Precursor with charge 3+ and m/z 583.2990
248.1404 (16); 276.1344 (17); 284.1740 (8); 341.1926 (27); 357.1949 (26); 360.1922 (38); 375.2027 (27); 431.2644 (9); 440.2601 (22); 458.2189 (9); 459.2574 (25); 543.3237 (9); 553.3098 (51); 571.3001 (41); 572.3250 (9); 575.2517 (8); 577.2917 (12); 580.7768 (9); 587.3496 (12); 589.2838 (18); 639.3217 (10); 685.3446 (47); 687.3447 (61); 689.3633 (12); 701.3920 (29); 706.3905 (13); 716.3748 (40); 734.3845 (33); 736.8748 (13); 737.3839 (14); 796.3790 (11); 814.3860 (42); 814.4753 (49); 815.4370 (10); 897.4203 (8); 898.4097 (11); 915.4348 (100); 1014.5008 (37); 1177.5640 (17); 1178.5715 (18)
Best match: QFVPVYVTENMVGHK
Est. probability: 99%
Modified residues: none
Formula: C80H122N20O22S
Error: -0.7 ppm
Measured neutral mass: 1746.875 Da
Order not fixed by the main ion series: Q1-F2, P4-V5, H14-K15
Annotated peaks:
m/z 248.1404: a2
m/z 276.1344: b2
m/z 284.1740: y2
m/z 341.1926: y3
m/z 357.1949: b3-H2O
m/z 360.1922: PVY internal
m/z 375.2027: b3
m/z 440.2601: y4
m/z 458.2189: y8++
m/z 459.2574: VPVY internal
m/z 553.3098: b5-H2O
m/z 571.3001: y5
m/z 577.2917: parent-H2O+++
m/z 580.7768: y10-NH3++
m/z 589.2838: y10++
m/z 685.3446: y6
m/z 687.3447: y12++
m/z 706.3905: a6
m/z 716.3748: b6-H2O
m/z 734.3845: b6
m/z 736.8748: y13++
m/z 796.3790: y7-H2O
m/z 814.3860: y7
m/z 815.4370: b7-H2O
m/z 897.4203: y8-H2O
m/z 898.4097: y8-NH3
m/z 915.4348: y8
m/z 1014.5008: y9
m/z 1177.5640: y10
m/z 1178.5715: y10 iso1

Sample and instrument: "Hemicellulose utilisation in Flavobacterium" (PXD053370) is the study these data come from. The sample material stems from Flavobacterium sp. F52. Conditions of this sample: strain: DSM2064 (UW101); material: whole cells; medium: minimal A medium with xyloglucan. Proteins were proteolysed with trypsin. The measurements were made on Orbitrap Fusion.